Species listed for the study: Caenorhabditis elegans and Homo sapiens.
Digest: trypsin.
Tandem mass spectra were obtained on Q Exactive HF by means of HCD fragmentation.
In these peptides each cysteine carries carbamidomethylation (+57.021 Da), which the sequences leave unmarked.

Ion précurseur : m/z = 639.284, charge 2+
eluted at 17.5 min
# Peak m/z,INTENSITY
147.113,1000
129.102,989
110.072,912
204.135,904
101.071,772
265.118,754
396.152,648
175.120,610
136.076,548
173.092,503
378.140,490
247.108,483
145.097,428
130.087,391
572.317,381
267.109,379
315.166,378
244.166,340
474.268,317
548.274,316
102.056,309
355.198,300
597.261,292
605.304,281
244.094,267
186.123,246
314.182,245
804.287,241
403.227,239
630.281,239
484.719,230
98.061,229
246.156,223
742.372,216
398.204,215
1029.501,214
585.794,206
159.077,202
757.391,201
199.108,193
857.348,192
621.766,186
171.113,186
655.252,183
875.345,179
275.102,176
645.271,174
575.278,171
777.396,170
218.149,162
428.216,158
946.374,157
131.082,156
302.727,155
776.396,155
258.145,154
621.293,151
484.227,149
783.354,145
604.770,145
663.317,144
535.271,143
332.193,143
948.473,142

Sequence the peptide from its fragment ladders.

The precursor at m/z 639.284 with charge 2+ has a neutral mass of 1276.553 Da.

y ladder, starting at 19.018 for water plus a proton, read from the C-terminus:
y1 147.113: +128.095 = K
y2 204.135: +57.022 = G
y3 332.193: +128.058 = Q
y4 403.227: +71.034 = A
y5 474.268: +71.041 = A
y6 605.304: +131.036 = M
y7 742.372: +137.068 = H
Remaining mass between the last y ion and MH+: 535.19 = a stretch of undetermined residues

b series from the N-terminal end, starting value H+ (1.007):
b 804.287: +803.280 = a stretch of undetermined residues
b 946.374: +142.087 = tentatively A + A
What remains between the final b ion and the whole peptide (MH+, less water)? 313.18 = a stretch of undetermined residues

Reading, N- to C-terminus: (535.19 Da)HMAAQGK (unresolved stretches are given as masses).

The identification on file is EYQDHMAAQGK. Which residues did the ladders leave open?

535.19: EYQD, 535.191 by calculation
Whole peptide: calculated 1276.551 Da, measured 1276.553.

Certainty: high
Interpreted peaks:
- Q immonium, 101.071
- a1, 102.056
- H immonium, 110.072
- y1-H2O, 129.102
- y1-NH3, 130.087
- Y immonium, 136.076
- y1, 147.113
- y2-H2O, 186.123
- y2, 204.135
- a2, 265.118
- b2-H2O, 275.102
- y3-H2O, 314.182
- y3-NH3, 315.166
- y3, 332.193
- y4, 403.227
- y5, 474.268
- y9-H2O++, 484.227
- y9-NH3++, 484.719
- y6, 605.304
- precursor-H2O++, 630.281
- b5-H2O, 655.252
- y7, 742.372
- b6, 804.287
- b7, 875.345
- b8, 946.374